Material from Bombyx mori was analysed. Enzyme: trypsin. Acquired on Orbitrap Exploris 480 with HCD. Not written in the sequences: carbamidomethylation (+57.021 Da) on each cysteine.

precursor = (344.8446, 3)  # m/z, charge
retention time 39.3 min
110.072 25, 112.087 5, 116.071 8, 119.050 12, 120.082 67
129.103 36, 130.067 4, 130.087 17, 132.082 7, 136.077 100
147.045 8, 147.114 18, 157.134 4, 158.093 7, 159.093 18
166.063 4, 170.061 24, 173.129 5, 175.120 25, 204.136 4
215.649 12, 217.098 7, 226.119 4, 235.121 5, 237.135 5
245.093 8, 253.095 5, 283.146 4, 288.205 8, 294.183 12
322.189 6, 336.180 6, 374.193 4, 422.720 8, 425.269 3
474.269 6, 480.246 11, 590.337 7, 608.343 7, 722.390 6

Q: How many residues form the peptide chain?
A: Number of residues: 8.

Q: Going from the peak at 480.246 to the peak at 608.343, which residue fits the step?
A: The match is lysine (K): gap 128.097, residue mass 128.095.

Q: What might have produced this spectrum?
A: YFNKGEFK (prob. 99%)

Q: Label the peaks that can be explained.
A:
120.082 F immonium
129.103 y1-H2O
130.087 y1-NH3
136.077 Y immonium
147.114 y1
283.146 a2
294.183 y2
480.246 y4
590.337 y5-H2O
608.343 y5
722.390 y6